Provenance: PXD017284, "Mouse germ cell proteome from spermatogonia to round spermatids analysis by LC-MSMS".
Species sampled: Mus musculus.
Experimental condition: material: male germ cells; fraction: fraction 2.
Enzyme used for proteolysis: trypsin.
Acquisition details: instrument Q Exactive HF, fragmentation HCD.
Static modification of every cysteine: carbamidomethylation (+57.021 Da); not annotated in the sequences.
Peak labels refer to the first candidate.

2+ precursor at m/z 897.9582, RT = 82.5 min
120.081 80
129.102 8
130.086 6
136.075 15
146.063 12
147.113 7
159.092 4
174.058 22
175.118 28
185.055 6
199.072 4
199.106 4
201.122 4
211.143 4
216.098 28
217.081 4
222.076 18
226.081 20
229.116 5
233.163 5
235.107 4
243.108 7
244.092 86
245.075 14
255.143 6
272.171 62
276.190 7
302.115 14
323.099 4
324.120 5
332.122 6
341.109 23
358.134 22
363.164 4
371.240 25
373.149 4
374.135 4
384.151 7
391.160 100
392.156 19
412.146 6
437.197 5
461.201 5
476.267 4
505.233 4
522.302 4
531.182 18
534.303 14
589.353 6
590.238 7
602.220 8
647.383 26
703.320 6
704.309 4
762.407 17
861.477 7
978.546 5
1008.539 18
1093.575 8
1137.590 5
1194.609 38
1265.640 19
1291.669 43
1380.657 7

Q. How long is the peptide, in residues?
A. 15 residues in total.

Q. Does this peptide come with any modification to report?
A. Yes. On the peptide: deamidation on N7.

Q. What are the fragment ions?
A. 391.160 -> b3, 244.092 -> b2, 120.081 -> imm(F), 1291.669 -> y11, 1194.609 -> y10, 216.098 -> a2, 226.081 -> b2-H2O, 129.102 -> y1-H2O, 1093.575 -> y9, 147.113 -> y1, 130.086 -> y1-NH3, 589.353 -> y5, 461.201 -> internal PTN(+0.98)F, 978.546 -> y8, 373.149 -> b3-H2O, 211.143 -> internal IP, 363.164 -> a3, 374.135 -> b3-NH3, 201.122 -> internal LS, 476.267 -> y4, 199.106 -> internal PT, 217.081 -> internal TN(+0.98), 199.072 -> internal TN(+0.98)-H2O

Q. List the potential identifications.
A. NEFIPTN(+0.98)FEILSLEK, confident